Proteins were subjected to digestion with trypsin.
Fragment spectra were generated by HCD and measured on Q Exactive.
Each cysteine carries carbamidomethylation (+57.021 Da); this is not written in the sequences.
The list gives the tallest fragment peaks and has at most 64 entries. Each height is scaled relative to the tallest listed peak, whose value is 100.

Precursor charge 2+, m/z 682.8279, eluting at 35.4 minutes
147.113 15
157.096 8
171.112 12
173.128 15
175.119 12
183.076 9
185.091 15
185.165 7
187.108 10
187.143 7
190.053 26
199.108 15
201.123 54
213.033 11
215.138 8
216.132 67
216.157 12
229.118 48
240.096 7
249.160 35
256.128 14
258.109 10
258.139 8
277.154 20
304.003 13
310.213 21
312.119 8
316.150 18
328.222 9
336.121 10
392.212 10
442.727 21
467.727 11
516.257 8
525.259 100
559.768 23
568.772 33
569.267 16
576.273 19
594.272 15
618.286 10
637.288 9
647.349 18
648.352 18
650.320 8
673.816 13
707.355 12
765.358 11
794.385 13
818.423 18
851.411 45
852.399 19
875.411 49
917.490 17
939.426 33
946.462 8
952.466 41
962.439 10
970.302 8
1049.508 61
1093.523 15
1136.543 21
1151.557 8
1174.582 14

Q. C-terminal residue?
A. K = lysine.

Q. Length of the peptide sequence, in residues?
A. Residues: 14.

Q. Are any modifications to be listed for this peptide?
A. None.

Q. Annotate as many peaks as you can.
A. 525.259 [y11 2+], 1049.508 [y11], 201.123 [a2], 229.118 [b2], 851.411 [y9], 952.466 [y10], 568.772 [y12 2+], 559.768 [y12-H2O 2+], 1136.543 [y12], 316.150 [b3], 594.272 [y6], 185.091 [int SP], 147.113 [y1], 199.108 [int PT], 256.128 [int PTG], 794.385 [y8], 707.355 [y7], 171.112 [int PT-CO], 467.727 [y10-H2O 2+], 392.212 [y4], 157.096 [int SP-CO], 516.257 [y11-H2O 2+]

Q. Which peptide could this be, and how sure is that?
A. DLSPTGSISDSSAK - confident, 99%

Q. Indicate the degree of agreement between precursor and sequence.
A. That is an error of -4.0 ppm, since the calculated m/z is 682.8306.